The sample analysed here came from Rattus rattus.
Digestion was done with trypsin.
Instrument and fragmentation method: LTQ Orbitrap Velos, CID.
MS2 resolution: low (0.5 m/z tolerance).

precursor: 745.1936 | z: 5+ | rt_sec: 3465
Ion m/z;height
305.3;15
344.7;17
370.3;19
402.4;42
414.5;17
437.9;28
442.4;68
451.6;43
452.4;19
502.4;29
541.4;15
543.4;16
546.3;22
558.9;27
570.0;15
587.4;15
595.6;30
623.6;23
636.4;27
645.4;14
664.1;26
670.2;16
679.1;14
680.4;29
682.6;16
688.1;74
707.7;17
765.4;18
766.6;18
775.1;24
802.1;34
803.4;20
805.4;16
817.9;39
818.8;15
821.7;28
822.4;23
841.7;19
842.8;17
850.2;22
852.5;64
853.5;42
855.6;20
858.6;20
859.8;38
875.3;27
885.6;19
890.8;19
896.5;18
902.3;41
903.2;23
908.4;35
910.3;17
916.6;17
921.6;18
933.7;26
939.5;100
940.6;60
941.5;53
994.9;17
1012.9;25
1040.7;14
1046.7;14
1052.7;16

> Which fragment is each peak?
y5 = 636.4; y6 = 765.4; y7 = 852.5; y8 = 939.5; y13++ = 766.6; y14++ = 802.1; y15++ = 858.6; b1 = 442.4; b2 = 541.4; b3++ = 344.7; b4++ = 402.4; b7++ = 558.9; b9++ = 688.1; y7 isotope = 853.5; y8 isotope = 940.6

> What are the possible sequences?
[iTRAQ8plex]-HVM[Oxidation]DVVDEELSK[iTRAQ8plex]LALLDNHSSEFNVTR - near certain

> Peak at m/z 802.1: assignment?
The peak at m/z 802.1 comes from y14++, that is, the last 14 residues (ALLDNHSSEFNVTR), charge 2+.